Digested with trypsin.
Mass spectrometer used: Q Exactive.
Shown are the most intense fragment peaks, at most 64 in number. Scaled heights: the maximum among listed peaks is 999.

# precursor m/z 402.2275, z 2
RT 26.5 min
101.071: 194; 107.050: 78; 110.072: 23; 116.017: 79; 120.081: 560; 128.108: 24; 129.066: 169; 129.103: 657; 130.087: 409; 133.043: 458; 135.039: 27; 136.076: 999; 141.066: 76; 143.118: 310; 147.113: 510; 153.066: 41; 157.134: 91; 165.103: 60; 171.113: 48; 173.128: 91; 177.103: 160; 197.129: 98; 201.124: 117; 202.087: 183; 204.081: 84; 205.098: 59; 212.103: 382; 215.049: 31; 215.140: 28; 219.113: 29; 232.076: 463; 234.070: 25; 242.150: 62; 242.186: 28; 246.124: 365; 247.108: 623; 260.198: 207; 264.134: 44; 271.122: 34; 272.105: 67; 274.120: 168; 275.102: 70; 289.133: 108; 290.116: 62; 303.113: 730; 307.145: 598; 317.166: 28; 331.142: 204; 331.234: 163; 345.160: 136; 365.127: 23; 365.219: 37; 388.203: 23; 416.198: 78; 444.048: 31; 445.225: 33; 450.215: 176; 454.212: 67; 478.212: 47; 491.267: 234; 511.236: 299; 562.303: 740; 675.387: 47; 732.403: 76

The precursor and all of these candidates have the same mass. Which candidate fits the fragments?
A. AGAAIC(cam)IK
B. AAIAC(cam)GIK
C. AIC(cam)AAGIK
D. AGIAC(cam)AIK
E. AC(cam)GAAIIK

The answer is AGIAC(cam)AIK, option D. In terms of matched b and y ions, the counts are 5 for A, 3 for B, 5 for C, 9 for D and 4 for E.

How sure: 99%
Peak annotations: 147.11 y1, 260.20 y2, 331.23 y3, 491.27 y4, 562.30 y5, 675.39 y6, 732.40 y7, 129.07 b2, 242.15 b3, 129.10 y1-H2O, 130.09 y1-NH3, 242.19 y2-H2O, 101.07 a2, 303.11 int(AC(cam)A), 345.16 int(IAC(cam)), 416.20 int(IAC(cam)A), 133.04 immonium C(cam)